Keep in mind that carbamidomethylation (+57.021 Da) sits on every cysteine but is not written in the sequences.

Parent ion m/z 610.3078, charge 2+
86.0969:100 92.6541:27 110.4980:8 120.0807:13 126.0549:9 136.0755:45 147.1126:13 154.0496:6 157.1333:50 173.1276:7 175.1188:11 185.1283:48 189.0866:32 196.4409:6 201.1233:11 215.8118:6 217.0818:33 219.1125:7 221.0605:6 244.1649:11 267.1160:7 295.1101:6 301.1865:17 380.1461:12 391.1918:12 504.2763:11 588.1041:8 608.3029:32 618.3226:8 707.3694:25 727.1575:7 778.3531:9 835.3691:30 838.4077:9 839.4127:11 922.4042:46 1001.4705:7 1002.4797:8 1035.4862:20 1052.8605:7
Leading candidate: ALLSGCNLSER
Probability correct: 99%
PTMs: only the fixed ones
Formula: C49H86N16O18S
Calculated mass: 1218.6027 Da
Mass error: -1.3 ppm
Bond coverage: 8 of 10
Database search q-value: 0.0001
Neutral mass: 1218.601 Da
Order not fixed by the main ion series: A1-L2, S9-E10
Annotation:
L/I immonium: 86.10
a2: 157.13
b2: 185.13
y8: 922.40
y7: 835.37
y9: 1035.49
y3: 391.19
int LS: 201.12
y4: 504.28
y1: 175.12
y6: 778.35
y5: 618.32
int LS-CO: 173.13
Probably mixed in: SEYMVGSYGPK (2+), giving y1 147.11, b2 217.08, y2 244.16, y3 301.19, b3 380.15, y6 608.30, y7 707.37, y8 838.41, y9 1001.47

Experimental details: Species: Sparus aurata. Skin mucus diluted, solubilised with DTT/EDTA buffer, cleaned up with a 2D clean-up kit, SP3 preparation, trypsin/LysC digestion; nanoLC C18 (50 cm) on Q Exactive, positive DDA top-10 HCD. Experimental condition: material: skin mucus; treatment: hypoxia. The digest was prepared with trypsin. The experiment used Q Exactive as its mass spectrometer.